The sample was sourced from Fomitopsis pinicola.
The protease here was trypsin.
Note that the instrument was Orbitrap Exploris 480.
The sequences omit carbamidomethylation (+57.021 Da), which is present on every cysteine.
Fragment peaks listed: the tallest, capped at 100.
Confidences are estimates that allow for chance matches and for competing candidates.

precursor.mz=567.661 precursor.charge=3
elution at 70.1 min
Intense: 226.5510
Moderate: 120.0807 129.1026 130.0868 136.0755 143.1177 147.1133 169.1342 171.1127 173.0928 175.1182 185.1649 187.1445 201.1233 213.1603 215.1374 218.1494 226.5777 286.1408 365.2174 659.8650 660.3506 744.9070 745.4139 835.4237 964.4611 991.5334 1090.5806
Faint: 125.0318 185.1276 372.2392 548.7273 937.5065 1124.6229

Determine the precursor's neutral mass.
1699.961 Da = 3 × (m/z − 1.00728).

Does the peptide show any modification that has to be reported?
None to report.

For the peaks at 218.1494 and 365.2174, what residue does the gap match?
Delta = 147.0680; match: phenylalanine (F) (residue mass 147.0684).

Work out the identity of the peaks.
185.1649 = a2, 120.0807 = F immonium, 129.1026 = y1-H2O, 147.1133 = y1, 213.1603 = b2, 218.1494 = y2, 130.0868 = y1-NH3, 286.1408 = AVD internal, 201.1233 = y2-NH3, 1090.5806 = y9, 744.9070 = y13^2, 659.8650 = y11^2, 365.2174 = y3, 991.5334 = y8

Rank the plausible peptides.
VIAVDIVQNRLDFAK 99%

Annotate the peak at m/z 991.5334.
The ion y8 gives the peak at m/z 991.5334; it corresponds to the last 8 residues (QNRLDFAK), charge 1+.

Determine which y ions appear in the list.
y1, y2, y3, y8, y9, y11 and y13.

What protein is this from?
Enoyl reductase (ER) domain-containing protein (FOMPIDRAFT_1022297, S8FR83, Fomitopsis schrenkii), residues 196 to 210.